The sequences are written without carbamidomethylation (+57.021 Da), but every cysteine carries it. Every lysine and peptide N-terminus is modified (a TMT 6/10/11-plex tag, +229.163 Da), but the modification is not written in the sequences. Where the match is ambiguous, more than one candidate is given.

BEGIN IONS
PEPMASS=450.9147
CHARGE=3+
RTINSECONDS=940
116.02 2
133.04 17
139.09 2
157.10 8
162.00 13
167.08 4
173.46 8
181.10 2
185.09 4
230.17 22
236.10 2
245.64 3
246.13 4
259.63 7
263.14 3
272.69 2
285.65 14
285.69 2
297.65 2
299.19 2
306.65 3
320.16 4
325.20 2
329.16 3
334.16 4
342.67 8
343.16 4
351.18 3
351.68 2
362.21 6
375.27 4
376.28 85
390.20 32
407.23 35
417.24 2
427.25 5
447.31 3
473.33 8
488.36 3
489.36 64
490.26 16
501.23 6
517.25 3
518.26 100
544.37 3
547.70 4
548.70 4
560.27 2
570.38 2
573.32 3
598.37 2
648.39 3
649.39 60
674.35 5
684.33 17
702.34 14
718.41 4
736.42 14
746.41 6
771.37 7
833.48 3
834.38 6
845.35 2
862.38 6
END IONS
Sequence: CQPSCLK
Match confidence: high
Modified residues: only the fixed ones | Elemental formula: C51[13C]8H101N13[15N]2O16S2 | Matched intensity: 72% | Bond coverage: 6 of 6 | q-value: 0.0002 | Protein's organism: Homo sapiens | Order taken from the database: none
Peak annotations: 133.04 = C(cam) immonium, 157.10 = int(PS-CO), 167.08 = int(PS-H2O), 185.09 = int(PS), 230.17 = intact tag, 325.20 = y3++, 362.21 = a1, 376.28 = y1, 390.20 = b1, 417.24 = y5++, 489.36 = y2, 490.26 = a2, 501.23 = b2-NH3, 518.26 = b2, 649.39 = y3, 674.35 = a4, 684.33 = b4-H2O, 702.34 = b4, 718.41 = y4-H2O, 736.42 = y4, 833.48 = y5, 834.38 = a5, 845.35 = b5-NH3, 862.38 = b5

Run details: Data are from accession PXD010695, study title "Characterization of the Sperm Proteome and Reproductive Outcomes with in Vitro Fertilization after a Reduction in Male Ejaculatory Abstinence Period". Species of origin: Homo sapiens. The proteins had been digested by trypsin. The fragmentation method was HCD, and the measurements were made on Orbitrap Fusion.